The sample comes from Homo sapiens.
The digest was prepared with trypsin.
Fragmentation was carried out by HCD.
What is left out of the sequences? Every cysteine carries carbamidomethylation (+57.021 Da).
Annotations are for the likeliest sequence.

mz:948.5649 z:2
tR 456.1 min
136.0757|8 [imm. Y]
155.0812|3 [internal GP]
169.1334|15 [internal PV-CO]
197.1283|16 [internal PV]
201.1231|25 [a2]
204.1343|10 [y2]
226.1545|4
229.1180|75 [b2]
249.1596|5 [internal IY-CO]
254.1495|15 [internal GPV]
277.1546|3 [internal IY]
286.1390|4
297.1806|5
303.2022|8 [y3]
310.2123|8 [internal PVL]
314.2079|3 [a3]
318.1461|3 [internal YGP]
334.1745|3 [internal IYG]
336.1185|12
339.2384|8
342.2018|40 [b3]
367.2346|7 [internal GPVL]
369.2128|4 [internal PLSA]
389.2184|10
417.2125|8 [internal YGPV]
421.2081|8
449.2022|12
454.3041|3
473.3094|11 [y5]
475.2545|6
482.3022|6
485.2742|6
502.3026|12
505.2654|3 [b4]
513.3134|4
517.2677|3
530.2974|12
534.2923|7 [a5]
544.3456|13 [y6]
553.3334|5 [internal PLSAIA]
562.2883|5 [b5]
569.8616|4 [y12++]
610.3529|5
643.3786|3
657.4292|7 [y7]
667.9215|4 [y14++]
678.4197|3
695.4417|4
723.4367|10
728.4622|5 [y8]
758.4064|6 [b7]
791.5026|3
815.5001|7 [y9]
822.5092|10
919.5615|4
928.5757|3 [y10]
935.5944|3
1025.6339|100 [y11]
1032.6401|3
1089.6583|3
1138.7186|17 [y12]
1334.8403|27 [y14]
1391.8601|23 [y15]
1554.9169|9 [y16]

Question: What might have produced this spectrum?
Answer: DLIYGPVLPLSAIAGLVGK (high, 99%)

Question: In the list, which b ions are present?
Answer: b2, b3, b4, b5 and b7.

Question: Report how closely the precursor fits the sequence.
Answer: The m/z should be 948.5639 in theory, so the error is +1.1 ppm.

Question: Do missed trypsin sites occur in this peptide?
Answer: No, none.

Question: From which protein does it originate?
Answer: Cilia- and flagella-associated protein 43 (CFAP43, Q8NDM7), residues 221 to 239.